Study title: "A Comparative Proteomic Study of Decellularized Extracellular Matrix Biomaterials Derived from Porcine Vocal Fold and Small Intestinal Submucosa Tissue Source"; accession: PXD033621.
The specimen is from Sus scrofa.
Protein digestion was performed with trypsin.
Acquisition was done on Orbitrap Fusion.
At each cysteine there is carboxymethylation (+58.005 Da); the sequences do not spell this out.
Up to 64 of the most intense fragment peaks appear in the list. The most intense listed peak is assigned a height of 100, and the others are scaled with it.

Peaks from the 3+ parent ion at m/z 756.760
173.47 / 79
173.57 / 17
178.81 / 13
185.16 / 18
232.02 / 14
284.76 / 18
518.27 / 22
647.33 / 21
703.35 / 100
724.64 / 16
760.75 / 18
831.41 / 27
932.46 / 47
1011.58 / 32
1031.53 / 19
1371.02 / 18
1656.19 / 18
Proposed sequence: VLSALQTIQGLLVTQGGAGSQAR (confidence 90%)
Modified residues: none
Molecular formula: C97H170N30O32
Calculated mass: 2267.2597 Da
Bonds covered: 6 of 22
Neutral mass: 2267.258 Da
Fragment assignments: 703.35 (y8), 932.46 (y10), 1011.58 (b10), 831.41 (y9), 518.27 (y5), 1031.53 (y11), 185.16 (a2)